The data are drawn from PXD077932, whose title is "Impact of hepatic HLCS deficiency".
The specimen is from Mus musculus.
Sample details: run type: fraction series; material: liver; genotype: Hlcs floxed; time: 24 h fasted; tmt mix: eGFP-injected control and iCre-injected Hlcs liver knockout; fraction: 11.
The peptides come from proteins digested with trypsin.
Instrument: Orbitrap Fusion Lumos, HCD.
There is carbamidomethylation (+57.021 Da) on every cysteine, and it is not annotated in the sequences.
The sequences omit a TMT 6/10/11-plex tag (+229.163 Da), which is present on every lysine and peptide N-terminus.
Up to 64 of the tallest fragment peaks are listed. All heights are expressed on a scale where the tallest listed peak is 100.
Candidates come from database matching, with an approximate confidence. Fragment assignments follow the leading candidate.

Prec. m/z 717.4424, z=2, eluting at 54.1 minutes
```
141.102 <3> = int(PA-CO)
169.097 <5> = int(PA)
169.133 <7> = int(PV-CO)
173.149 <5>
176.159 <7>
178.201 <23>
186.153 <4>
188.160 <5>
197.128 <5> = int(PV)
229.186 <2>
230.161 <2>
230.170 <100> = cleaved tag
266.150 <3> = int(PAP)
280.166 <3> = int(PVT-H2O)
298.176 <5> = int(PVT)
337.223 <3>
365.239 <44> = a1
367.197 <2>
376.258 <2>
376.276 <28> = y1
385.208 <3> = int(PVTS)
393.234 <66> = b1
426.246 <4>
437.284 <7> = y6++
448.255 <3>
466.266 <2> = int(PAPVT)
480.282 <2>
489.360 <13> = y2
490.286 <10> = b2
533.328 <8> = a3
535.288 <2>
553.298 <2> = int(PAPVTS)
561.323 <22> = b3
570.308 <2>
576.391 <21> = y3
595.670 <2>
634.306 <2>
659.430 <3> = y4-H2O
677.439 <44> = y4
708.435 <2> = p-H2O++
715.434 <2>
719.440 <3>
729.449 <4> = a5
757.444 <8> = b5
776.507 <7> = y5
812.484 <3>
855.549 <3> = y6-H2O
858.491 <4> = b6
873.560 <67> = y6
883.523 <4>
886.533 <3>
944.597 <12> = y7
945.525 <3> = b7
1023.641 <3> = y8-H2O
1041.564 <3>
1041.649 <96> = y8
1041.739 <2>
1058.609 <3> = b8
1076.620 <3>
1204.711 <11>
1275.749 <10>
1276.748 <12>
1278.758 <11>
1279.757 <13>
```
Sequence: YPAPVTSLK
Estimated confidence: firm, 99%
Modifications: only the fixed ones
Elemental formula: C62[13C]8H114N12[15N]2O17
Calculated monoisotopic mass: 1432.8695 Da
Precursor error: +0.5 ppm
Bonds covered: 8 of 8
Protein: Dimethylglycine dehydrogenase, mitochondrial (Dmgdh, Q9DBT9)
Location: 208-216
Organism: Mus musculus
Neutral mass: 1432.870 Da
Order taken from the database: none